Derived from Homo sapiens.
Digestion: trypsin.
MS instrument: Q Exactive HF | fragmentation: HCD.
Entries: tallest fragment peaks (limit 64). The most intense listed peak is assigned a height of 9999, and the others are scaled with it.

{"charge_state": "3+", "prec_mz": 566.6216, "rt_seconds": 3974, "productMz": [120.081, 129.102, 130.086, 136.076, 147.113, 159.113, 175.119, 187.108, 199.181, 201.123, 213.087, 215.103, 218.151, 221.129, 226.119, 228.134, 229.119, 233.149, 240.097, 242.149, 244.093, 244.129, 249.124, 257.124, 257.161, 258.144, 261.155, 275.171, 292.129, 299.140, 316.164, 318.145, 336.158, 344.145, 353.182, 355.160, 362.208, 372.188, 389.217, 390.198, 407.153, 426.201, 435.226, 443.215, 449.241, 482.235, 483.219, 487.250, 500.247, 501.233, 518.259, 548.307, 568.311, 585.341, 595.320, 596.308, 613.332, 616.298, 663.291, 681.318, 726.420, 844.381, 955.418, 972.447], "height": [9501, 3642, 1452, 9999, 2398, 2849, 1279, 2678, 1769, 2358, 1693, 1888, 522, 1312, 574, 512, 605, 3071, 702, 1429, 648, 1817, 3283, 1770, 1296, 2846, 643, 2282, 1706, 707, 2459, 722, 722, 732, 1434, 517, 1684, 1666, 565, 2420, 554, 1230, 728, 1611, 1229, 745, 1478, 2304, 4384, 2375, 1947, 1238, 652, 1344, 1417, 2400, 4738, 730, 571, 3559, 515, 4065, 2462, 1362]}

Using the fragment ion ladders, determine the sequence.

The precursor at m/z 566.6216, charge 3+, has a neutral mass of 1696.843 Da.

The y series is read from the C-terminus and starts from water plus a proton (19.018):
y1 147.113: +128.095 = K
y2 275.171: +128.058 = Q
y3 390.198: +115.027 = D
y4 518.259: +128.061 = Q
y5 681.318: +163.059 = Y
y6 844.381: +163.063 = Y
y7 972.447: +128.066 = Q
Taking the last y ion from MH+ leaves 725.40 = a stretch that the mass alone does not identify

The b ladder begins at 1.007 (a proton) and is read from the N-terminus:
b 244.129: +243.122 = possibly D + K, or R + S (order not shown)
b 372.188: +128.059 = Q
b 500.247: +128.059 = Q
b 613.332: +113.085 = L/I
b 726.420: +113.088 = L/I

So far the sequence reads <243.122>QQLLQYYQDQK, with masses in place of the unread parts. Each L may be isoleucine.

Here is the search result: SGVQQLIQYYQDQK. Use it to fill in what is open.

243.122: SGV, 243.122 by calculation
The peptide's calculated mass is 1696.842 Da.

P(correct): 0.99
Annotated peaks: {"immonium Y": 136.076, "b6": 613.332, "b5": 500.247, "y6": 844.381, "y1-18": 129.102, "y5": 681.318, "y2-17": 258.144, "y7-17": 955.418, "y3": 390.198, "b6-17": 596.308, "y1": 147.113, "y4-17": 501.233, "y2": 275.171, "y4": 518.259, "b3": 244.129, "internal QQ": 257.124, "internal QY": 292.129, "b4": 372.188, "b5-17": 483.219, "y1-17": 130.086, "internal QL": 242.149, "b6-18": 595.320, "y7": 972.447, "y2-18": 257.161, "b5-18": 482.235, "internal QD": 244.093, "b3-18": 226.119, "internal YQD": 407.153, "b4-17": 355.160, "b7": 726.420, "internal VQ": 228.134}